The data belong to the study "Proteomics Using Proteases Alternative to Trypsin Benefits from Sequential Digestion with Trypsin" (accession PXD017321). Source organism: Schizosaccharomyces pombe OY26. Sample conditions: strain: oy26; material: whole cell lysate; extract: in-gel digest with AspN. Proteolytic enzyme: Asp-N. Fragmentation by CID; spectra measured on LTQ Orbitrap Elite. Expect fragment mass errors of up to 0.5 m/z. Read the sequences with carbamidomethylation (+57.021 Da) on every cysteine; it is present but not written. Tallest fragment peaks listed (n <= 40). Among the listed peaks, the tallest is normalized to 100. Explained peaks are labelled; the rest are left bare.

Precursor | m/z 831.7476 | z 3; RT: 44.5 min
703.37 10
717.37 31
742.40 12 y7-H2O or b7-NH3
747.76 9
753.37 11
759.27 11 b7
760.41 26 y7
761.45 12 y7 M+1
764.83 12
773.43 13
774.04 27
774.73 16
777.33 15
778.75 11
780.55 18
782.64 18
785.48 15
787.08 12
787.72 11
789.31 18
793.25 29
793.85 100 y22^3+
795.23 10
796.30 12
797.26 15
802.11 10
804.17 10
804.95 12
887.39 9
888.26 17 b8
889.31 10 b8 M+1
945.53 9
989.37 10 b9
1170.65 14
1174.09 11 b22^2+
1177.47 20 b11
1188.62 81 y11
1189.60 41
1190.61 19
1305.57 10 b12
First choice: DSRVTAEETSTKPSEDLSSPTKK, probability 90%
Chemical formula: C102H173N29O43 | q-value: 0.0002 | Order not fixed by the main ion series: S2-E7, S10-T11, P13-D16, L17-K22